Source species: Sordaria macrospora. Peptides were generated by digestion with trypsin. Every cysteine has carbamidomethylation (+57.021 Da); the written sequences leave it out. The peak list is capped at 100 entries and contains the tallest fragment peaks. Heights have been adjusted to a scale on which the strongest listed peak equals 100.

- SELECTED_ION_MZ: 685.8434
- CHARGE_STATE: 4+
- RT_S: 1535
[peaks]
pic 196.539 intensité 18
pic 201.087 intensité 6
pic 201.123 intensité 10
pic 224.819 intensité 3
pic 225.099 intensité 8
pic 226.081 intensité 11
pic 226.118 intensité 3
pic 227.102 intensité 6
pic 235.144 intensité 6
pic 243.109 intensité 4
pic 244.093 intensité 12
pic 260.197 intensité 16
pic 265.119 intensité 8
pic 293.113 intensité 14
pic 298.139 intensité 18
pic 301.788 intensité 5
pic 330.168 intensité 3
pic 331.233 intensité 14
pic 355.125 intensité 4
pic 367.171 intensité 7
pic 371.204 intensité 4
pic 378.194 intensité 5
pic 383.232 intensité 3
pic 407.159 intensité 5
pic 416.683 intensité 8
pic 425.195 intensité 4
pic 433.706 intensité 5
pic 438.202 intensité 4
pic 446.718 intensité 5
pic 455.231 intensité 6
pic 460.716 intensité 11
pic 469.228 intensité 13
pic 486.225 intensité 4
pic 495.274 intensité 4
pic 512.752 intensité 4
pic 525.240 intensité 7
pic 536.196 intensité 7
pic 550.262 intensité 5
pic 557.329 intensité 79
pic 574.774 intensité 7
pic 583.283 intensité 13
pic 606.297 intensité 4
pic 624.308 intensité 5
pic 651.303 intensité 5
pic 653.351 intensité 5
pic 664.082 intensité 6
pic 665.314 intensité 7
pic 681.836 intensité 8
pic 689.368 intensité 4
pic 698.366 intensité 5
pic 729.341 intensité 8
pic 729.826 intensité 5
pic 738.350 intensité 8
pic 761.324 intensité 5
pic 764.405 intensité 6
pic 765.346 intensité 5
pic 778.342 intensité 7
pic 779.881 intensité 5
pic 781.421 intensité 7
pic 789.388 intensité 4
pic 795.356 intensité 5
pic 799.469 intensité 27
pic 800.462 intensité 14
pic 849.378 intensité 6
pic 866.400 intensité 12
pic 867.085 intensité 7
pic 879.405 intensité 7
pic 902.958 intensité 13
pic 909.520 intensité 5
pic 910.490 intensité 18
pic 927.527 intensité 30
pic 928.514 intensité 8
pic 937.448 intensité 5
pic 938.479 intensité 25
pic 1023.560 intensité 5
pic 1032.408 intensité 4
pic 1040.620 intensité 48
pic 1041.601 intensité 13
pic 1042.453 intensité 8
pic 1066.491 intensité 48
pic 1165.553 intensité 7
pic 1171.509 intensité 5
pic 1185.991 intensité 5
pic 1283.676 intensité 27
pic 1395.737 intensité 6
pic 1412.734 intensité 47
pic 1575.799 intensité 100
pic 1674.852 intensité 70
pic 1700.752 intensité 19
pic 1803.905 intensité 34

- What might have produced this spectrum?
  1. AASHKENQAEVYENELQNKPEAIK (confidence 99%)

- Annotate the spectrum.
  1575.799	y13
557.329	y5
1674.852	y14
1066.491	b10
1040.620	y9
1412.734	y12
1803.905	y15
927.527	y8
1283.676	y11
799.469	y7
1700.752	b15
910.490	y8-NH3
298.139	int. PEA
260.197	y2
293.113	int. YE
331.233	y3
583.283	b11^2
469.228	b9^2
866.400	b8
244.093	int. EN
460.716	b9-NH3^2
226.081	int. EN-H2O
265.119	int. YE-CO
225.099	int. SH
729.341	b13^2
738.350	b7
1165.553	b11
525.240	b10-NH3^2
367.171	b4
536.196	int. YENE
574.774	b11-NH3^2
849.378	b8-NH3
227.102	int. PE
201.087	int. AE
909.520	y8-H2O
698.366	y12-NH3^2
433.706	b8^2
937.448	b9
779.881	y13-NH3^2
624.308	b6
606.297	b6-H2O
495.274	b5
371.204	int. QNK
243.109	int. NQ
425.195	b8-NH3^2
Likely co-fragmented peptide: SLEYNSQPDYR (2+), giving b2 201.123, b3 330.168, y4 550.262, y6 765.346, y8 1042.453